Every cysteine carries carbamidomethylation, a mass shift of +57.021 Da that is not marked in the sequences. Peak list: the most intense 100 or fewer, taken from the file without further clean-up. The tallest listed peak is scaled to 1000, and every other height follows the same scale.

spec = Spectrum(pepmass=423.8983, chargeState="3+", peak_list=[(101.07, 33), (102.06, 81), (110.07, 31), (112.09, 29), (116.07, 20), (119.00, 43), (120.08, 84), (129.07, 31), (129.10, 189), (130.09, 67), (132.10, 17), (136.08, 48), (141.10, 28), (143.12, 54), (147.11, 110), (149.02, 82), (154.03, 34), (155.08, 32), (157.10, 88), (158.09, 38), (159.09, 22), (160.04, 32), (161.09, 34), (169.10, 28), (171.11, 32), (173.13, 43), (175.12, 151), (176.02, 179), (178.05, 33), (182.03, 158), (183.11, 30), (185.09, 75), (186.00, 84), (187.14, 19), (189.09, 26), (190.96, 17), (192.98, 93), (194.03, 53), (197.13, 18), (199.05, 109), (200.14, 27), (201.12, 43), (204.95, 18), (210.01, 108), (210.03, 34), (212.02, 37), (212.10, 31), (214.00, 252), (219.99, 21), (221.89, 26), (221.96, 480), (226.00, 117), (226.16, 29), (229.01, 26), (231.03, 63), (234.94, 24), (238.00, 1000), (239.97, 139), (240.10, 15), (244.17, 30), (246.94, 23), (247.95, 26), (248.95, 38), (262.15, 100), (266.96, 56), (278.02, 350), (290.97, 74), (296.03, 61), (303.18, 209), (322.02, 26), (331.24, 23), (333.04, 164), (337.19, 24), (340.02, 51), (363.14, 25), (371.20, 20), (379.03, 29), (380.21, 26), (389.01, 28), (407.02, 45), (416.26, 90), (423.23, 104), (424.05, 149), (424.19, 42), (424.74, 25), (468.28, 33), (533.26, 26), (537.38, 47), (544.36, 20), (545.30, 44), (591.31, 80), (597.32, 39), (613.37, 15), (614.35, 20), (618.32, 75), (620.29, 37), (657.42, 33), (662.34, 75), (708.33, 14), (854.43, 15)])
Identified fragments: y_1 at 175.12, y_3 at 303.18, y_4 at 416.26, y_5 at 545.30, y_6^2+ at 337.19, b_2 at 226.16, b_4 at 468.28, b_7 at 854.43, y_1-NH3 at 158.09, b_3-H2O^2+ at 169.10, imm(Q) at 101.07, imm(E) at 102.06, imm(R-NH3) at 112.09
Peptide candidates:
* KPELEQELGAR	0.90
PTMs: none
Elemental formula: C54H92N16O19
Monoisotopic mass: 1268.6725 Da
Mass error: +0.5 ppm
Share of listed intensity explained: 11%
Bonds covered: 7 of 10

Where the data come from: Digestion was done with trypsin. Mass spectrometer used: Orbitrap Fusion. Charge deconvolution was applied to those fragments whose charge was readable.